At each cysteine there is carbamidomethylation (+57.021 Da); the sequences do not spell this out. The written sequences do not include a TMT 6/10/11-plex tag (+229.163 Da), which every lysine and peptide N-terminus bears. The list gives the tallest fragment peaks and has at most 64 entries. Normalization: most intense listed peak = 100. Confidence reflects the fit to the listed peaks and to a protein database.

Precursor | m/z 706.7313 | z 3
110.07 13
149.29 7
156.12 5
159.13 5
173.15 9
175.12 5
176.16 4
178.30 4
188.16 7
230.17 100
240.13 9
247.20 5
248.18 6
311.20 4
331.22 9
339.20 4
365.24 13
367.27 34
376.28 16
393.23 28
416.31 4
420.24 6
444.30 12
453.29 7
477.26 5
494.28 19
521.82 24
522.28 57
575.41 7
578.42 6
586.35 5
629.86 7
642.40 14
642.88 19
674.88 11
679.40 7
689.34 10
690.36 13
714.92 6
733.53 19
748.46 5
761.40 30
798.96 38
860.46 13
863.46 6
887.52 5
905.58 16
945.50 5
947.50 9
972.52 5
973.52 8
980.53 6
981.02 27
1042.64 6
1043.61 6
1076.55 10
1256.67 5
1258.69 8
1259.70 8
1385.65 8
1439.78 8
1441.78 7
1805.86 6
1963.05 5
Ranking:
1) YEPAAVSEHGDKK (prob. 0.99)
Mass error: -0.2 ppm | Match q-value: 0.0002 | Protein: Sodium/potassium-transporting ATPase subunit alpha-1 (Atp1a1, Q8VDN2) | Protein positions: 10-22 | Neutral mass: 2117.172 Da | Residues whose order the peaks leave open: P3-A4, G10-D11
What each peak is:
* 230.17 = intact tag
* 522.28 = b2
* 798.96 = y11(2+)
* 367.27 = y2(2+)
* 761.40 = b5
* 393.23 = b1
* 521.82 = y5(2+)
* 494.28 = a2
* 733.53 = y2
* 905.58 = y4
* 376.28 = y1
* 690.36 = b4
* 365.24 = a1
* 110.07 = immonium H
* 860.46 = b6
* 1076.55 = b8
* 947.50 = b7
* 240.13 = internal PAA
* 1385.65 = b11
* 453.29 = y4(2+)
* 629.86 = y7(2+)
* 679.40 = y8(2+)
* 1042.64 = y5
* 714.92 = y9(2+)
* 586.35 = y6(2+)
* 339.20 = internal PAAV

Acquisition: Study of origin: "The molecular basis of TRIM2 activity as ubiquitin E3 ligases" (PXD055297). Species listed for the study: Homo sapiens and Mus musculus. The sample: method: TMT isobaric labelling, high pH reversed-phase fractionation, nanoLC-MS/MS DDA; fraction: fraction 10. The protease here was trypsin. Precursor fragmentation: HCD.